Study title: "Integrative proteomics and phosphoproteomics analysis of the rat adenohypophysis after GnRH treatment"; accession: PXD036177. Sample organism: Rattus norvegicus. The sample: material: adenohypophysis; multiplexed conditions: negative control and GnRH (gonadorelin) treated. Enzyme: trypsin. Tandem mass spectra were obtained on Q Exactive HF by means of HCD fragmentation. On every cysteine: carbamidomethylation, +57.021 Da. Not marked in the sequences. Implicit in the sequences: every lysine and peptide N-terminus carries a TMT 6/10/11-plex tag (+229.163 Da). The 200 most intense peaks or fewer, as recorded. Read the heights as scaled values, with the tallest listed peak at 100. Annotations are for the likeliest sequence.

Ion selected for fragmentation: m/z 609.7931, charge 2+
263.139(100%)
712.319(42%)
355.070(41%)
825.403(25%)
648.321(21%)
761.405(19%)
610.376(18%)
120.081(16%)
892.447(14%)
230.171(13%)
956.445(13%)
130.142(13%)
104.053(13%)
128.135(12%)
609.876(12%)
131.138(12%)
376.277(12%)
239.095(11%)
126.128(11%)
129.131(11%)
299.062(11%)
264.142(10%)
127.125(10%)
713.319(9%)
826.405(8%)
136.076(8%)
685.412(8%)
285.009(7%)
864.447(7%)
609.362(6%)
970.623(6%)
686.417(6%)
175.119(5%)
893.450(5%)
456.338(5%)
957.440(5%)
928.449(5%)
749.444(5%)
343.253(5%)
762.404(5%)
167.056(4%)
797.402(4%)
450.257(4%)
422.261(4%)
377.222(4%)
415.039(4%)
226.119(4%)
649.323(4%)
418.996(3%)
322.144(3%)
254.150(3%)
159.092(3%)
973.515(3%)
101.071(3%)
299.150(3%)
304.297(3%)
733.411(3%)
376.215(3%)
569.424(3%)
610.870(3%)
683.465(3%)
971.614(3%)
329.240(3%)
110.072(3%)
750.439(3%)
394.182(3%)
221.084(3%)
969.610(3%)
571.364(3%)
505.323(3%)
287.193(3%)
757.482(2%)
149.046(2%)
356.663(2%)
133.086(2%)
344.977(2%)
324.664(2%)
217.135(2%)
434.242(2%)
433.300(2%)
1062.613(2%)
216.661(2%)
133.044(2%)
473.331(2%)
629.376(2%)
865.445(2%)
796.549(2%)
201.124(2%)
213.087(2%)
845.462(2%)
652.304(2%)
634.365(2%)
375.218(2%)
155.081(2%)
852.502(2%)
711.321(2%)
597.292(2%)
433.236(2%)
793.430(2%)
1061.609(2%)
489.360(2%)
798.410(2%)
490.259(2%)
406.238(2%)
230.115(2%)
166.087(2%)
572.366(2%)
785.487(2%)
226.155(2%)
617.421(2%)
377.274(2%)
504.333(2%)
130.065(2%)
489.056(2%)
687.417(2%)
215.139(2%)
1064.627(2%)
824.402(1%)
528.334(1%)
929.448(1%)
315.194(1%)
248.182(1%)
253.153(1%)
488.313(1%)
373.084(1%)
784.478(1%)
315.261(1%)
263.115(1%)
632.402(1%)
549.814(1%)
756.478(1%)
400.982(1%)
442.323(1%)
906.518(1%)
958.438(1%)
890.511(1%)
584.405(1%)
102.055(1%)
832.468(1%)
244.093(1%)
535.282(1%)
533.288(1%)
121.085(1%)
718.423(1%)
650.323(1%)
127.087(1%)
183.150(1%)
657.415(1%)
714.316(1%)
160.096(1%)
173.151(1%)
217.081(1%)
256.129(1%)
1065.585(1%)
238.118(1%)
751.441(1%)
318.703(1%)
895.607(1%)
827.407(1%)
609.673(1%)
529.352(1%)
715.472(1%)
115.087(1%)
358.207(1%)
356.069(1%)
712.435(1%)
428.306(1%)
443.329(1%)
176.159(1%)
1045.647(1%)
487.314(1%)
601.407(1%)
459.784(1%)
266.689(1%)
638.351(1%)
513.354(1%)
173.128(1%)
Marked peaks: 263.139 (y2), 712.319 (b4), 825.403 (b5), 648.321 (b4-CH4SO), 761.405 (b5-CH4SO), 120.081 (immonium F), 892.447 (b6-CH4SO), 230.171 (tag ion), 956.445 (b6), 130.142 (reporter ion), 104.053 (immonium M), 128.135 (reporter ion), 131.138 (reporter ion), 126.128 (reporter ion), 129.131 (reporter ion), 264.142 (y2 M+1), 127.125 (reporter ion), 713.319 (b4 M+1), 826.405 (b5 M+1), 136.076 (immonium Y), 893.450 (b6-CH4SO M+1), 957.440 (b6 M+1), 928.449 (a6), 762.404 (b5-CH4SO M+1), 450.257 (b2), 422.261 (a2), 649.323 (b4-CH4SO M+1), 394.182 (y3), 287.193 (b1), 597.292 (b3), 166.087 (y1), 929.448 (a6 M+1), 958.438 (b6 M+2), 121.085 (immonium F M+1), 650.323 (b4-CH4SO M+2), 714.316 (b4 M+2), 827.407 (b5 M+2)
ID: GYM(ox)DLMPF
Certainty: 0.99
Other candidates: none in contention
Precursor error: +4.3 ppm | Share of listed intensity explained: 52% | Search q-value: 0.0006 | From protein: Thioredoxin-like protein 1 (Txnl1, Q920J4) | Position in protein: 122-129 | Measured neutral mass: 1217.572 Da